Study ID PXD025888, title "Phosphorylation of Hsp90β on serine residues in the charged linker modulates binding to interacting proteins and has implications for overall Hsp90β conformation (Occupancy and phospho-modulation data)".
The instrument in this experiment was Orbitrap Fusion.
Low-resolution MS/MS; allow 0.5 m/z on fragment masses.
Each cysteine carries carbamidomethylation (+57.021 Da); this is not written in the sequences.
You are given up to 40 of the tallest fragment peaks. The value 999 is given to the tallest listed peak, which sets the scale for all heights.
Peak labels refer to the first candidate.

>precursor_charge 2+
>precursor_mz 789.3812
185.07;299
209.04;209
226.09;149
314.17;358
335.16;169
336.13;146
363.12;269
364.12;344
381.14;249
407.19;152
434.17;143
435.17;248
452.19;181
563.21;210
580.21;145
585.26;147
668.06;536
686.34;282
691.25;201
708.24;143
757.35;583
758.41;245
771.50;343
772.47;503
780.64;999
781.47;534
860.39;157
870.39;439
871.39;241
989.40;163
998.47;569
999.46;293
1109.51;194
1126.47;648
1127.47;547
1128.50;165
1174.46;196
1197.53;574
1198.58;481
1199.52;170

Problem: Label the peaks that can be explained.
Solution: 185.07 -> y1 +R(+10.01), 314.17 -> y2 +E, 585.26 -> y5 +AAE, 686.34 -> y6 +T, 757.35 -> y7 +A, 870.39 -> y8 +L, 998.47 -> y9 +Q, 1126.47 -> y10 +Q, 1197.53 -> y11 +A, 668.06 -> y12(2+) +H, 381.14 -> b3 +QDH, 452.19 -> b4 +A, 580.21 -> b5 +Q, 708.24 -> b6 +Q, 1109.51 -> y10-NH3, 226.09 -> b2-H2O, 363.12 -> b3-H2O, 364.12 -> b3-NH3, 434.17 -> b4-H2O, 435.17 -> b4-NH3, 563.21 -> b5-NH3, 691.25 -> b6-NH3, 780.64 -> precursor-H2O(2+), 758.41 -> y7 isotope, 871.39 -> y8 isotope, 999.46 -> y9 isotope, 1127.47 -> y10 isotope, 1198.58 -> y11 isotope

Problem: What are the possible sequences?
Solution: QDHAQQLATAAEER(+10.01), 99%

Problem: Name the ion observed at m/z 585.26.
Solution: You are looking at y5 at m/z 585.26, which corresponds to the last 5 residues (AAEER), charge 1+.

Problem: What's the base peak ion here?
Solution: The identity of the m/z 780.64 peak is precursor-H2O(2+): the whole peptide after loss of water.

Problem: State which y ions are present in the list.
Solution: y1, y2, y5, y6, y7, y8, y9, y10, y11 and y12.

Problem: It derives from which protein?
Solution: Nuclear mitotic apparatus protein 1 (NUMA1, Q14980), residues 579 to 592.